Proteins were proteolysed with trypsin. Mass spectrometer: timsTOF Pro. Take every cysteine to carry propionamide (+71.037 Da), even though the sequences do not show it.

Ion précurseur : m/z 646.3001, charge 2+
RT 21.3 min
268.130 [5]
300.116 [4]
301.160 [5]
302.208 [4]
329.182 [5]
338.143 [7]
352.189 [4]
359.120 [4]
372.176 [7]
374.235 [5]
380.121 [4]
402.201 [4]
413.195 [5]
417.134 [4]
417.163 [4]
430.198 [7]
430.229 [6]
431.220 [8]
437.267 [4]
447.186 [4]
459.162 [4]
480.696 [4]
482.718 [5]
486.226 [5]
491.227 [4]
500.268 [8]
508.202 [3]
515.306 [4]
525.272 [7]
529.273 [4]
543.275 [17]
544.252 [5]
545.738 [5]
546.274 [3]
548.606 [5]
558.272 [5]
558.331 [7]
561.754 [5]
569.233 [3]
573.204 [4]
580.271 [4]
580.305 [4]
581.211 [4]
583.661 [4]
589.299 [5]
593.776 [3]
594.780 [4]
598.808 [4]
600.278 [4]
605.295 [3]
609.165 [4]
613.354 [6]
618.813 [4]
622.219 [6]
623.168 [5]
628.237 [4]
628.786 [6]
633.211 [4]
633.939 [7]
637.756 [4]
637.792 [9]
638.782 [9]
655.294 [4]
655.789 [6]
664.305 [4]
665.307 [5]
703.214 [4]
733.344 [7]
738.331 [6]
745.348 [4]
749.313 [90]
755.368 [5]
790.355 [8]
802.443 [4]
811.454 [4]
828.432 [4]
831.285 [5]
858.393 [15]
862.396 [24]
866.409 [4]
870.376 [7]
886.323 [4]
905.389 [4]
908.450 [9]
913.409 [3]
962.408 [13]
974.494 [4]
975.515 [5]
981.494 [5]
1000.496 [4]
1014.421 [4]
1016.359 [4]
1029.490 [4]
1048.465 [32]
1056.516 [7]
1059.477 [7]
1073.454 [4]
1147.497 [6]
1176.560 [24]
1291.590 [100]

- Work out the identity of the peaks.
  402.201 -> a4, 430.198 -> b4, 525.272 -> b5-H2O, 543.275 -> b5, 580.271 -> y11-NH3++, 637.792 -> p-NH3++, 738.331 -> b7-NH3, 749.313 -> y7, 755.368 -> b7, 862.396 -> y8, 870.376 -> b8, 1048.465 -> y10, 1176.560 -> y11, 1291.590 -> p

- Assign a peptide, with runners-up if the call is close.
  1. DKGEIPDDMGSK: 0.99

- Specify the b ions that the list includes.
  b4, b5, b7 and b8.